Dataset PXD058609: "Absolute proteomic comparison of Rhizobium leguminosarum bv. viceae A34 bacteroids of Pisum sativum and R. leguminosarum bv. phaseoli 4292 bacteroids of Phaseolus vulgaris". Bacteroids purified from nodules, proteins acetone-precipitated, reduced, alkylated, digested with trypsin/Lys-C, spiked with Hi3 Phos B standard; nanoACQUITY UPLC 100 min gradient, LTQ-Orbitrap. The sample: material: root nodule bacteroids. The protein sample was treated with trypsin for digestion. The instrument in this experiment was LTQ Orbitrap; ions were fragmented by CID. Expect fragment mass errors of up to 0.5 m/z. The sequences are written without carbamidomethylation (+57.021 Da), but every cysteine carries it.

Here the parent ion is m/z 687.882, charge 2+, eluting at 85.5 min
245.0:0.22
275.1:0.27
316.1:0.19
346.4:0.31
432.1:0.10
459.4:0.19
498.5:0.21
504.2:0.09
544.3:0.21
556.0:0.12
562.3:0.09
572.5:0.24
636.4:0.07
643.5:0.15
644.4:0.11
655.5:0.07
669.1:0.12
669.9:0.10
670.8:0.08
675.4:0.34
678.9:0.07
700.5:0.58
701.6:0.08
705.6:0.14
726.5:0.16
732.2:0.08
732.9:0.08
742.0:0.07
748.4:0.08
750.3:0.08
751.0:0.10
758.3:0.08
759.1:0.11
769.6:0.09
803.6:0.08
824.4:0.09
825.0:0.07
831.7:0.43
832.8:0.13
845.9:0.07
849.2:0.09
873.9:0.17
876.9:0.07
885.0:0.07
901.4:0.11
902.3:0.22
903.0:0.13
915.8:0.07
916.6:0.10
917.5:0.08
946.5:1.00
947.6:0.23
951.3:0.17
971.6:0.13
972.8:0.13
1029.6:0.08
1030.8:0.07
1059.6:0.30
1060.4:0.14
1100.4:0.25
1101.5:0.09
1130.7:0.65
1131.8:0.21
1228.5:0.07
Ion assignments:
275.1 y3
346.4 y4
459.4 y5
572.5 y6
643.5 y7
700.5 y8
831.7 y9
946.5 y10
1059.6 y11
1130.7 y12
245.0 b2
316.1 b3
544.3 b5
675.4 b6
732.2 b7
803.6 b8
916.6 b9
1029.6 b10
1100.4 b11
1228.5 b13
678.9 precursor-H2O(2+)
701.6 y8 13C
832.8 y9 13C
917.5 b9 13C
947.6 y10 13C
1060.4 y11 13C
1101.5 b11 13C
1131.8 y12 13C
Peptide candidates:
- LMALDMGALIAGAK, firm
PTMs: none; Monoisotopic mass: 1373.7411 Da; Bonds covered: 11 of 13; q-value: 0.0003; Source protein: Chaperone protein ClpB (clpB, A0A8G2MPI4); Residues: 238-251; Organism: Rhizobium leguminosarum; Neutral mass: 1373.749 Da; Residues the ladder does not order: L1-M2, G12-A13